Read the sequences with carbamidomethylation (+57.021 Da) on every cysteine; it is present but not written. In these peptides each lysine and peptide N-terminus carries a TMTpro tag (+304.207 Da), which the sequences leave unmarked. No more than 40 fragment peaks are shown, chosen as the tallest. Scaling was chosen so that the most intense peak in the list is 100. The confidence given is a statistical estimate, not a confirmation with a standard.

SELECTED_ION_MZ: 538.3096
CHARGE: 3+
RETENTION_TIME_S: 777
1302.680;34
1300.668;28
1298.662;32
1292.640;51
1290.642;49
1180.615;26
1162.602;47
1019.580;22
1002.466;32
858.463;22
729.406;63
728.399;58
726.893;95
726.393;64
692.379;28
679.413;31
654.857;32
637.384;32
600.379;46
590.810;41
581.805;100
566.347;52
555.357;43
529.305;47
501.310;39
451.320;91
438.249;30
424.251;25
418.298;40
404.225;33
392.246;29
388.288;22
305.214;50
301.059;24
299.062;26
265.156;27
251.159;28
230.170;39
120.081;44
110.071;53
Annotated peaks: 451.320 [y1 +K]; 566.347 [y2 +D]; 637.384 [y3 +A]; 438.249 [b5²⁺]; 1162.602 [b8 +TAD]; 581.805 [b8²⁺]; 501.310 [b2-NH3]; 251.159 [b2-NH3²⁺]; 600.379 [b3-NH3]; 858.463 [b5-NH3]; 305.214 [intact tag]
Best match: RGVEETADK
Chance of being right: 99%
Other possibilities: none close
Elemental formula: C56[13C]14H119N15[15N]4O23 | Cleavages seen: 4 of 8 | Organism: Mus musculus | Precursor neutral mass: 1611.907 Da | Stretches of unproven order: R1-E5

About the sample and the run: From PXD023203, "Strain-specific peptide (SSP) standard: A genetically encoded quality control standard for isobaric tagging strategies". Taxonomy: Mus musculus. Recorded for this sample: material: liver; mixed channels: liver from 8 mouse strains (129S1/SvImJ, A/J, C57BL/6J, CAST/EiJ, NOD/ShiLtJ, NZO/HlLtJ, PWK/PhJ, WSB/EiJ). Digestion of the proteins employed trypsin. Acquisition details: instrument Orbitrap Eclipse, fragmentation HCD.